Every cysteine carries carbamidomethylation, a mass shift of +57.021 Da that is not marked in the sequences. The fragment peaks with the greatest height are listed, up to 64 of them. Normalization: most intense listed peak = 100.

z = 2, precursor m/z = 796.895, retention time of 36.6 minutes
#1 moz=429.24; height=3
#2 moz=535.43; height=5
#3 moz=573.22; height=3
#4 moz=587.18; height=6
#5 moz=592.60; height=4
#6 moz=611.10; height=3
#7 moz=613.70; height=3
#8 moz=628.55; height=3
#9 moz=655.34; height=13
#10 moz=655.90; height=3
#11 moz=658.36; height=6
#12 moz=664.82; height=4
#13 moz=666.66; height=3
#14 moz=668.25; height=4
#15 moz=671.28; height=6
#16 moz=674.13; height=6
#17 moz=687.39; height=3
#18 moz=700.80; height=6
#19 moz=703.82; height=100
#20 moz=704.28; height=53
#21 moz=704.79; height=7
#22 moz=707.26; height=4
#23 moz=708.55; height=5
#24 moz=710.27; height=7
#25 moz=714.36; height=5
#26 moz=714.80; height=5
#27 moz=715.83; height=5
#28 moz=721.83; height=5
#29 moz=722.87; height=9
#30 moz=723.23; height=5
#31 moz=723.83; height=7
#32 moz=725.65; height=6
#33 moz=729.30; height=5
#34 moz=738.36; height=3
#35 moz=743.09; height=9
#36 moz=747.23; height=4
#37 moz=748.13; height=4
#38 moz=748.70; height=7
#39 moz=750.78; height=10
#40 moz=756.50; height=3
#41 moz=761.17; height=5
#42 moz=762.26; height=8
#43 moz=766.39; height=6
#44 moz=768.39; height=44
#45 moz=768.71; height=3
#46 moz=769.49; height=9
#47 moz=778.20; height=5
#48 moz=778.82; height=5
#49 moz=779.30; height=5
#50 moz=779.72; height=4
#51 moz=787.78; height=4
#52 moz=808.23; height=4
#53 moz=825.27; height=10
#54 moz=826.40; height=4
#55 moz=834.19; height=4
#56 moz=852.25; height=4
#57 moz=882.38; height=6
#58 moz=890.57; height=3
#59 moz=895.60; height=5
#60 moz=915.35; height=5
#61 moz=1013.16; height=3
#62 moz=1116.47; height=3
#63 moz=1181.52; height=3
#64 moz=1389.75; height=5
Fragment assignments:
768.39  y7
825.27  b7
671.28  y6
882.38  y8
808.23  b7-NH3
826.40  b7 isotope
1116.47  y10
429.24  y4-NH3
Best candidate: YNAQSFNPPQLSAR - fairly confident
Elemental formula: C70H105N21O22
Explained intensity: 16%
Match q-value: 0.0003
From protein: Lengsin (Lgsn, Q8CIX8)
Position in protein: 113-126

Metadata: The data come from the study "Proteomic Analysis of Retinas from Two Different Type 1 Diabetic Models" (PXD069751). Organism(s): Mus musculus. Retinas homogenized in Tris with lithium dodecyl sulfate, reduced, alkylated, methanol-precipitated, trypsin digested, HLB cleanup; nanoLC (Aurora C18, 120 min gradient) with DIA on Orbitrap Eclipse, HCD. The sample: material: retina. Proteolytic enzyme: trypsin. The fragmentation method was CID, and the measurements were made on Orbitrap Eclipse. Fragment masses are of low resolution, good to about 0.5 m/z.